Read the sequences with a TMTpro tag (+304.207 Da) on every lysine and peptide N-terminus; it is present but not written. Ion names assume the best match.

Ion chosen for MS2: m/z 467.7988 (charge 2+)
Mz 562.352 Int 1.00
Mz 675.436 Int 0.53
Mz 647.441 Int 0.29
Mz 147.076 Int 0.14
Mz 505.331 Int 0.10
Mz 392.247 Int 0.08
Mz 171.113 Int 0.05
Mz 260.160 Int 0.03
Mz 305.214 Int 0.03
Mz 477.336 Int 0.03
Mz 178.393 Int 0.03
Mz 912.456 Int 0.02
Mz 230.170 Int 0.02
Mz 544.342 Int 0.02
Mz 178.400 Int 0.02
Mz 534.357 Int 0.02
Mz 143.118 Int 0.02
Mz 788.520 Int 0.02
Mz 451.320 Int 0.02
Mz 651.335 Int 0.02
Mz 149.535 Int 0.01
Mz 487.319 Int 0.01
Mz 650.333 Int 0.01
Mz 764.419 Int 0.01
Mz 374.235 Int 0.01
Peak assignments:
  143.118 internal LG-CO
  147.076 y2
  171.113 internal LG
  260.160 y3
  305.214 whole tag
  392.247 b1
  477.336 a2
  487.319 b2-H2O
  505.331 b2
  534.357 a3
  544.342 b3-H2O
  562.352 b3
  647.441 a4
  675.436 b4
  788.520 b5
Call: SLGIIGA
Probability correct: 0.50
Close rivals: SLGILGA (0.50)
Mass alone cannot separate the I and L versions.
Precursor neutral mass: 933.583 Da

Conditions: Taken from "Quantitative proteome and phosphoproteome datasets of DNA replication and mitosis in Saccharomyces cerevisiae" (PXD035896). organism=Saccharomyces cerevisiae. Experimental condition: strain: W303; material: cells; genotype: wild type; medium: YEPD (yeast extract, peptone, glucose); method: TMT isobaric labelling. The proteins had been digested by trypsin. Acquired with HCD fragmentation.